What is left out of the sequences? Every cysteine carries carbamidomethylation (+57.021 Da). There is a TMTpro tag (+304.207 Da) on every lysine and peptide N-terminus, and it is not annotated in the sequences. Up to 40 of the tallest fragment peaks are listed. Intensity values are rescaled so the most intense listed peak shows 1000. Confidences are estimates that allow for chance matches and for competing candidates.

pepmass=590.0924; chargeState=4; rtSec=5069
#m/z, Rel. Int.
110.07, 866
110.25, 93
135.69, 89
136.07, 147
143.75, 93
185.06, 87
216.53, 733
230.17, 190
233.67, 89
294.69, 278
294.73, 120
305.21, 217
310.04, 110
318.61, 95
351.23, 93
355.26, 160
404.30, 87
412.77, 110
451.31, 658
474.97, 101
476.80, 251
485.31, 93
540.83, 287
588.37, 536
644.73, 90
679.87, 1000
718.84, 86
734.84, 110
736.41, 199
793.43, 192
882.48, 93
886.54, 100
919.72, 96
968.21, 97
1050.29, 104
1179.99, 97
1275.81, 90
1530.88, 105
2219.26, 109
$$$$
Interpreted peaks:
* 110.07 = H immonium
* 136.07 = Y immonium
* 294.69 = y2++
* 305.21 = cleaved tag
* 351.23 = y3++
* 412.77 = b2++
* 451.31 = y1
* 476.80 = b3++
* 540.83 = b4++
* 588.37 = y2
* 679.87 = b6++
* 736.41 = b7++
* 793.43 = b8++
* 886.54 = y5
Peptide call: KSQQYDLNALHK, 99%
Calculated mass: 2356.3685 Da
Precursor mass error: -11.9 ppm
Explained intensity: 61%
Neutral mass: 2356.340 Da
Order not fixed by the main ion series: K1-S2, Y5-D6

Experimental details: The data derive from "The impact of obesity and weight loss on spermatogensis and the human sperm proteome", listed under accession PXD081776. Origin (species): Homo sapiens. The protease used was trypsin. MS/MS on Q Exactive, fragmentation by HCD.